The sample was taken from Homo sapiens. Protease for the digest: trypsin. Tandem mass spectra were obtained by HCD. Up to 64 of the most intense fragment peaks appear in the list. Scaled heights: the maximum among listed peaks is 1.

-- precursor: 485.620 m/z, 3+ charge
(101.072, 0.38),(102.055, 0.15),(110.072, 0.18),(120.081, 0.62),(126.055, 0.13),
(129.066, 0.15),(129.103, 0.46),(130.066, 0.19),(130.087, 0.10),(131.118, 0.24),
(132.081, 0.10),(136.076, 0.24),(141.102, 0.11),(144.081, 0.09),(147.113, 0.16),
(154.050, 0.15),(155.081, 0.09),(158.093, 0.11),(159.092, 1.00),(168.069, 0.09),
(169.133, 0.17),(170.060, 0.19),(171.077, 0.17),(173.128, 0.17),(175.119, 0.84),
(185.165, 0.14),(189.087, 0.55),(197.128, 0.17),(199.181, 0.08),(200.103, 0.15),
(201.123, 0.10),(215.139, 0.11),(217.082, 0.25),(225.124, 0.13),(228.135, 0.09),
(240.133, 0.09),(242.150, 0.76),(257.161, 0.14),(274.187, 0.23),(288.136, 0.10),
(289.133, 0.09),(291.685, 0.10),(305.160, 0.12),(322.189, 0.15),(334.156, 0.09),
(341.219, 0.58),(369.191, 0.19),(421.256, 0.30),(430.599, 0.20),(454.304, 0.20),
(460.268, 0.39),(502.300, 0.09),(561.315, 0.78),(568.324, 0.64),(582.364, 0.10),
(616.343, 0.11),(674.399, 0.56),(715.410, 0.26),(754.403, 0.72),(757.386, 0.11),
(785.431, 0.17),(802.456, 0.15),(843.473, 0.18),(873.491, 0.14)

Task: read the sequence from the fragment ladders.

The precursor ion at m/z 485.620 carries charge 3+, so its neutral mass is 1453.838 Da.

y series, read from the C-terminus, beginning at water plus a proton (19.018):
y1 175.119: +156.101 = R
y2 274.187: +99.068 = V
y3 460.268: +186.081 = W
y4 561.315: +101.047 = T
y5 674.399: +113.084 = L/I
y6 802.456: +128.057 = Q
y7 873.491: +71.035 = A
Step from the last y ion to MH+: 581.35 = a gap that this step does not resolve

With a proton (1.007) as the starting point, the b ladder from the N-terminus reads:
b2 242.150: +241.143 = tentatively L/I + Q, order unknown
b3 341.219: +99.069 = V
b4 454.304: +113.085 = L/I
b5 582.364: +128.060 = Q

Putting the steps together: [241.143]VLQAQLTWVR. This is not a full sequence. L = Leu or Ile.

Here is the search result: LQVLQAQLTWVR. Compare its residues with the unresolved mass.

The gap of 241.143 is LQ, calculated 241.143.
Whole peptide: calculated 1453.841 Da, measured 1453.838.

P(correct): 99%
Matched peaks:
101.072: imm. Q
158.093: y1-NH3+
159.092: imm. W
175.119: y1+
225.124: b2-NH3+
242.150: b2+
257.161: y2-NH3+
274.187: y2+
341.219: b3+
454.304: b4+
460.268: y3+
561.315: y4+
582.364: b5+
674.399: y5+
785.431: y6-NH3+
802.456: y6+
873.491: y7+